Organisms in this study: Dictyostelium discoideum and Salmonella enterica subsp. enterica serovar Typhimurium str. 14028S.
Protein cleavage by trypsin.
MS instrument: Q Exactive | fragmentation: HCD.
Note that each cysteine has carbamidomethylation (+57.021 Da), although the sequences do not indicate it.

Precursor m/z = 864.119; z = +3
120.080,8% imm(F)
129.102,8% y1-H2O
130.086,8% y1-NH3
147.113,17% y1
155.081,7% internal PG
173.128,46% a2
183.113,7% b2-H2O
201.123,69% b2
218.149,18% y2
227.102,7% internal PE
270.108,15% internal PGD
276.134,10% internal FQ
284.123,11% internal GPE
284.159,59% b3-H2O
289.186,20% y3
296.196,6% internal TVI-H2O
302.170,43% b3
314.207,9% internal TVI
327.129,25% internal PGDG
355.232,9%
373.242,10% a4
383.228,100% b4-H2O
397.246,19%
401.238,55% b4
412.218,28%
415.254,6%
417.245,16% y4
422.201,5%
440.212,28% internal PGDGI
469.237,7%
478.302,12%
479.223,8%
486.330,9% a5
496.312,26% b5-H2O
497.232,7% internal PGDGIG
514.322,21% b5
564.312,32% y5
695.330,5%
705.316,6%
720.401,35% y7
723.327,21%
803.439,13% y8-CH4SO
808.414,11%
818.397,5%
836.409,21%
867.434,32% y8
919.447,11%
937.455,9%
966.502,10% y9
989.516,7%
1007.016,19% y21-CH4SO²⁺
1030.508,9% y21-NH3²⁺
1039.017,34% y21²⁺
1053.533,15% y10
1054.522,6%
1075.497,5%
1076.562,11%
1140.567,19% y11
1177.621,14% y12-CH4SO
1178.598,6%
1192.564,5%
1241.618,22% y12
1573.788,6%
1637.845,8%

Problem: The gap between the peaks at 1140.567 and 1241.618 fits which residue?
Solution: Between the peaks lies a gap of 101.051, matching threonine (T), for which the residue mass is 101.048.

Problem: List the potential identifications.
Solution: TVTVIPGDGIGPEITSSVM[Oxidation]GVFQAAK (high)

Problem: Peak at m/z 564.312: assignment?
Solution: At m/z 564.312 the ion is y5, which denotes the last 5 residues (FQAAK), charge 1+.